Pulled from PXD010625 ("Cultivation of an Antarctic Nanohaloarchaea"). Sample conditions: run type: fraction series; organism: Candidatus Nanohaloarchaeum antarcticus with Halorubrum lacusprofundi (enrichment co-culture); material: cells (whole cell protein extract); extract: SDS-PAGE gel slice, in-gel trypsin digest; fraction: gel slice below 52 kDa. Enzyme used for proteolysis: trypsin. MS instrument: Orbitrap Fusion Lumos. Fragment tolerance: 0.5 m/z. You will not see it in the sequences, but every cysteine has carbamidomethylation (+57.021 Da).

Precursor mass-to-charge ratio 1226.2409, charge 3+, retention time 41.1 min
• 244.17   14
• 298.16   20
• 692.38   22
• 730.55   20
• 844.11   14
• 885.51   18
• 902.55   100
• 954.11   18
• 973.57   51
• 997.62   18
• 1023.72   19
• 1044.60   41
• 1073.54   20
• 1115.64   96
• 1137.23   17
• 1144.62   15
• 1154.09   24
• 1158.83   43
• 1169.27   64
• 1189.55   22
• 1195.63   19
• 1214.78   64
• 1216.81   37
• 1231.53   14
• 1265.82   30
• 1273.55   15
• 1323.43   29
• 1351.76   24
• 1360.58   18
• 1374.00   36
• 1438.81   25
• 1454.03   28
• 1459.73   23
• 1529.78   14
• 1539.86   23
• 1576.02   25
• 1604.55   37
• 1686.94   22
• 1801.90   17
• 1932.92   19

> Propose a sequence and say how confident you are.
TAPAEGPFCTDVDGNVLMDFTSHVAAAPLGYNNPK [secure]

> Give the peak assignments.
y2 at 244.17 | y6 at 692.38 | y16^2 or y24^3 at 844.11 | y8-NH3 at 885.51 | y8 at 902.55 | y9 at 973.57 | y19^2 at 1023.72 | y10 at 1044.60 | y20^2 at 1073.54 | y11 at 1115.64 | y22^2 at 1158.83 | y33^3 at 1169.27 | y12 at 1214.78 | y24^2 at 1265.82 | y25^2 at 1323.43 | y13 at 1351.76 | y26^2 at 1374.00 | y14 at 1438.81 | y27^2 at 1454.03 | y15 at 1539.86 | y29^2 at 1576.02 | y30^2 at 1604.55 | y16 at 1686.94 | y17 at 1801.90 | y18 at 1932.92

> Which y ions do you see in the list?
y2, y6, y8, y9, y10, y11, y12, y13, y14, y15, y16, y17, y18, y19, y20, y22, y24, y25, y26, y27, y29, y30 and y33.

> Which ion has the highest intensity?
For m/z 902.55, the assignment is y8: the last 8 residues (PLGYNNPK), charge 1+.

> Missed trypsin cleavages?
Count: 0.